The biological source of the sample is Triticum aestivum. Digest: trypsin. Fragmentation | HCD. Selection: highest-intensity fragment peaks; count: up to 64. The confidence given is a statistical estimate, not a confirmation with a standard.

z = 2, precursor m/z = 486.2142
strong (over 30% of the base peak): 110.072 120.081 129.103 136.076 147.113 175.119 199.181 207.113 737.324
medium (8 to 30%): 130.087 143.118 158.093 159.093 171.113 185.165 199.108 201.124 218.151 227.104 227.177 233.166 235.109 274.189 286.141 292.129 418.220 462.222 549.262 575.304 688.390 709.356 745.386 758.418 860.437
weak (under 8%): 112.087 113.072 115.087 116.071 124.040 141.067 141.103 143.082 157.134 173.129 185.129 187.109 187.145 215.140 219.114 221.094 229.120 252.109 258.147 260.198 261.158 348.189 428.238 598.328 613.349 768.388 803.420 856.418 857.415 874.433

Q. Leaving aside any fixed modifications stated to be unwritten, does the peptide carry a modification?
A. No, none.

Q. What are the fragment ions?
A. 136.08 (imm. Y); 737.32 (y6+); 207.11 (a2+); 175.12 (y1+); 549.26 (y4+); 292.13 (b3+); 418.22 (y3+); 158.09 (y1-NH3+); 235.11 (b2+); 159.09 (imm. W); 112.09 (imm. R-NH3)

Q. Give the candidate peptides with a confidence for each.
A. AYGMMGWR
Match confidence: fairly confident
Runners-up: none

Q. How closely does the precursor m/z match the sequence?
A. A theoretical m/z of 486.2149 puts the error at -1.5 ppm.

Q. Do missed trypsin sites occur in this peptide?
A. No missed sites.